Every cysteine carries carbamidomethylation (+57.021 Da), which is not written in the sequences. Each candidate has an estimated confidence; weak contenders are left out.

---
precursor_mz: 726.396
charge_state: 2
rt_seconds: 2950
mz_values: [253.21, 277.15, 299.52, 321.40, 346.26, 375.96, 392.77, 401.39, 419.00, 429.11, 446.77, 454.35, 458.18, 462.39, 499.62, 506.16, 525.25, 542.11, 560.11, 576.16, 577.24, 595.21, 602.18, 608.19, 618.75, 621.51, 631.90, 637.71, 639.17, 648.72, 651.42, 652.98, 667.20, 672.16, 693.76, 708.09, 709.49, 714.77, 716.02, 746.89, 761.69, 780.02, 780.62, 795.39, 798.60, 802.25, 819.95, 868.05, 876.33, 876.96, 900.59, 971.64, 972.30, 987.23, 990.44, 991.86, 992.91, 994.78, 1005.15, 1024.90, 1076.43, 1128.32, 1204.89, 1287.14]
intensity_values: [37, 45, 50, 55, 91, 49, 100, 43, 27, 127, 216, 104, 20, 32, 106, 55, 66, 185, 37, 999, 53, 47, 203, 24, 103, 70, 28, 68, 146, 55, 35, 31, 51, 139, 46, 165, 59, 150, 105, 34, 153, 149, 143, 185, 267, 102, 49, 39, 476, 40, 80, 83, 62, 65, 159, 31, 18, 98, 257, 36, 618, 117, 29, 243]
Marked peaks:
mz,ion
375.96,b3
419.00,a4
429.11,b4-H2O
576.16,b5
577.24,b5 iso1
595.21,y11^2+
672.16,y6
780.02,b7
802.25,y7-NH3
876.33,y8
972.30,b9-H2O
987.23,y9-H2O
990.44,b9
1005.15,y9
1076.43,y10
Possible identities: {"FDLAEGFPILTTK": 0.99}
Molecular formula: C69H106N14O20 | Calculated monoisotopic mass: 1450.7708 Da | Matched intensity: 44% | Backbone bonds with an ion: 6 of 12 | Protein match: Thymidylate synthase (thyA, A0A2T5IKT4) | Position in protein: 37-49 | Observed mass: 1450.777 Da | Stretches of unproven order: F1-D2, G6-F7, P8-I9, L10-K13

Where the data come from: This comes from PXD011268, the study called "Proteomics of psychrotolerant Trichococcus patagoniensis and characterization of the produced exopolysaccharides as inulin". Species: Trichococcus patagoniensis. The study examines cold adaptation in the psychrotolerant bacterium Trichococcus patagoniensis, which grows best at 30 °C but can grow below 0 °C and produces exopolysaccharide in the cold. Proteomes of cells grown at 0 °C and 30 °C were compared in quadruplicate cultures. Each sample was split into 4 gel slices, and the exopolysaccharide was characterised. Sample conditions: strain: DSM 18806T; material: cells; treatment: growth at 30 °C; extract: French press lysate, in-gel tryptic digest; fraction: gel slice c. Protease: trypsin. Acquisition details: instrument LTQ Orbitrap, fragmentation CID. Expect fragment mass errors of up to 0.5 m/z.